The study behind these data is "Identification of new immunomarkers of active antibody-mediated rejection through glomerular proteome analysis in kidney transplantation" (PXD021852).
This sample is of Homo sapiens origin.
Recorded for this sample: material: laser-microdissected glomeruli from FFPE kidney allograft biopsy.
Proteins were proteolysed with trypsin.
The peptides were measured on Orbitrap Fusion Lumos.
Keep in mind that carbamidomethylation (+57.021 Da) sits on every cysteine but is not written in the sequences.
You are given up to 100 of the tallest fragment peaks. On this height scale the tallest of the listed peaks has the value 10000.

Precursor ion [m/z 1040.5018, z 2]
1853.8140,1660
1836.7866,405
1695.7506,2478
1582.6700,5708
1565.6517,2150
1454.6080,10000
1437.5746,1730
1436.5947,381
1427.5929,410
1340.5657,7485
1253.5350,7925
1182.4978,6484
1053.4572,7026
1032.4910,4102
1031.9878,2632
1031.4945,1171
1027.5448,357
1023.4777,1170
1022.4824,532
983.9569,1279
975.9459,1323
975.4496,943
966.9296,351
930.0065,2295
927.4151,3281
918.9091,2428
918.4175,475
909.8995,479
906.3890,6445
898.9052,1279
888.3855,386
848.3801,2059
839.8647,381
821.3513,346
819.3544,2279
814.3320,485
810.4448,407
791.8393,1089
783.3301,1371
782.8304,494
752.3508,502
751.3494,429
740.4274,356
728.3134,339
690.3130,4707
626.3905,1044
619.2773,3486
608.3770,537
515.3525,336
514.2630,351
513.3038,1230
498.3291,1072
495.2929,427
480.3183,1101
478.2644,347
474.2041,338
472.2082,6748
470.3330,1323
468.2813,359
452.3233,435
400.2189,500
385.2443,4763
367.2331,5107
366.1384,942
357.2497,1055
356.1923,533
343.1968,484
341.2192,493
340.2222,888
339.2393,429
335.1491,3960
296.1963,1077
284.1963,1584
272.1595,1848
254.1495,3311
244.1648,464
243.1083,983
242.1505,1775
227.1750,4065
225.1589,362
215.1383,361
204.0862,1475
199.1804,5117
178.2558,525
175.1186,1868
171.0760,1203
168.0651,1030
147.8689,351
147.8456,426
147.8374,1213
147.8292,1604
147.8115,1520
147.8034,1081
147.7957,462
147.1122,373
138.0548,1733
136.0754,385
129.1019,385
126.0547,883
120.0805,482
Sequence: IIGTLQNSAEFSEAFHCR [0.99]
Modifications: only the fixed ones
Formula: C90H138N26O29S
Theoretical neutral mass: 2078.9844 Da
Error: +2.2 ppm
Explained intensity: 82%
Protein: Neprilysin (MME, P08473)
Protein's organism: Homo sapiens
Matched peaks: {"175.1186": "y1", "335.1491": "y2", "472.2082": "y3", "619.2773": "y4", "690.3130": "y5", "819.3544": "y6", "906.3890": "y7", "1053.4572": "y8", "1182.4978": "y9", "1253.5350": "y10", "1340.5657": "y11", "1454.6080": "y12", "1582.6700": "y13", "791.8393": "y13^2", "1695.7506": "y14", "848.3801": "y14^2", "898.9052": "y15^2", "1853.8140": "y16", "927.4151": "y16^2", "983.9569": "y17^2", "227.1750": "b2", "284.1963": "b3", "385.2443": "b4", "498.3291": "b5", "626.3905": "b6", "740.4274": "b7", "1027.5448": "b10", "888.3855": "y7-H2O", "1436.5947": "y12-H2O", "1437.5746": "y12-NH3", "1565.6517": "y13-NH3", "782.8304": "y13-H2O^2", "783.3301": "y13-NH3^2", "839.8647": "y14-NH3^2", "1836.7866": "y16-NH3", "918.4175": "y16-H2O^2", "918.9091": "y16-NH3^2", "975.4496": "y17-NH3^2", "367.2331": "b4-H2O", "480.3183": "b5-H2O", "608.3770": "b6-H2O", "199.1804": "a2", "357.2497": "a4", "470.3330": "a5", "1031.4945": "prec-H2O^2", "1031.9878": "prec-NH3^2", "215.1383": "internal-TL", "242.1505": "internal-LQ", "243.1083": "internal-QN", "254.1495": "internal-IGT-H2O", "272.1595": "internal-IGT", "343.1968": "internal-TLQ", "356.1923": "internal-LQN", "400.2189": "internal-GTLQ", "120.0805": "F immonium", "975.9459": "y17-NH3^2 13C", "1032.4910": "prec-NH3^2 13C"}